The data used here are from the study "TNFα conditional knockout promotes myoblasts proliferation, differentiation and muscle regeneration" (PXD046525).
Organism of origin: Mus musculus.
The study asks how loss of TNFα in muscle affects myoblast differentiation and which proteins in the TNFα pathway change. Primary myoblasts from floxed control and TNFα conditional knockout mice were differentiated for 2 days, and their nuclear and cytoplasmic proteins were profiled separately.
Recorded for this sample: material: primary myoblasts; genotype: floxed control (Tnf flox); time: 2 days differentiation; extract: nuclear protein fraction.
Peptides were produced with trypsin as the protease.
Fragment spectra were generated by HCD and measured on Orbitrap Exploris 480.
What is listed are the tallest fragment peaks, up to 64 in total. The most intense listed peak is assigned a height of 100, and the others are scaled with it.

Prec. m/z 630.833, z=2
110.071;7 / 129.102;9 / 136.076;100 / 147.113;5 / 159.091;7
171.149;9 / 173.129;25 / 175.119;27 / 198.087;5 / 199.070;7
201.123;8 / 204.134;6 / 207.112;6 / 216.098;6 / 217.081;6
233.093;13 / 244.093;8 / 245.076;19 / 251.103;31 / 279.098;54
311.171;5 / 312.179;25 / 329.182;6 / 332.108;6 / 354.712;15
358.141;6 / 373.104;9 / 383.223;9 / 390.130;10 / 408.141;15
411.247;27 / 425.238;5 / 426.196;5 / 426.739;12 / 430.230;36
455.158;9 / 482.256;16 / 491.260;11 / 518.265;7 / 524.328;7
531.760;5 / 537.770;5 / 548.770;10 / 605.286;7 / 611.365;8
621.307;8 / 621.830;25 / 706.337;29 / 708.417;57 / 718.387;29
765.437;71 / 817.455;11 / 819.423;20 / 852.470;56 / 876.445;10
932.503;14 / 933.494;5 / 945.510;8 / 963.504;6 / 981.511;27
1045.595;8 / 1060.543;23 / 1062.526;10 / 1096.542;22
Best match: SLN(deam)GAVSLGTNAR
Confidence: 80%
Annotation:
| m/z | ion |
|---|---|
| 173.129 | a2 |
| 175.119 | y1 |
| 201.123 | b2 |
| 426.196 | b5-H2O |
| 518.265 | y5 |
| 621.830 | precursor-H2O(2+) |
| 718.387 | y7 |
| 817.455 | y8 |
| 945.510 | y10 |
| 1060.543 | y11 |